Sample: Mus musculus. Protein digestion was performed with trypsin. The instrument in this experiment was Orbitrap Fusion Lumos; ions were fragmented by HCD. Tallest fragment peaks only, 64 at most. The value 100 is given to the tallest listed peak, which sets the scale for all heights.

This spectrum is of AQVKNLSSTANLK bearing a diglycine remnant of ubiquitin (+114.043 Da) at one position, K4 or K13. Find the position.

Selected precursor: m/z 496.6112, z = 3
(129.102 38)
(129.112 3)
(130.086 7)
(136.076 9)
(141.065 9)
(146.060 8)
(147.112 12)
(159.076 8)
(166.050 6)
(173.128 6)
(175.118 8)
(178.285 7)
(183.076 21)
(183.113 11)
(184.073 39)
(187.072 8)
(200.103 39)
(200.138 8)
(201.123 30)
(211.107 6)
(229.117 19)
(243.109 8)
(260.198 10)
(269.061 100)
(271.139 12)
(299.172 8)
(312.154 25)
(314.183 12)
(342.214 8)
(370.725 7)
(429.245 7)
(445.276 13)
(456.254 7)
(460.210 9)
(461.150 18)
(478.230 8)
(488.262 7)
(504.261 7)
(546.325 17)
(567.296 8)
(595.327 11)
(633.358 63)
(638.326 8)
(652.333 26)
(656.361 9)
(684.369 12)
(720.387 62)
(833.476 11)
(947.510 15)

Localized to K4: AQVK[+114.0429]NLSSTANLK. Looking at y5 at 546.325, y6 at 633.358 and y7 at 720.387, the match is with K4, not with K13.

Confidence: 99%
Labelled peaks: {"y1": 147.112, "y2": 260.198, "y4": 445.276, "y5": 546.325, "y6": 633.358, "y7": 720.387, "y8": 833.476, "y9": 947.510, "y10++": 595.327, "b2": 200.103, "b3": 299.172, "y1-H2O": 129.102, "y1-NH3": 130.086, "b2-NH3": 183.076, "b5-NH3": 638.326, "internal VK[+114.0429]N": 456.254}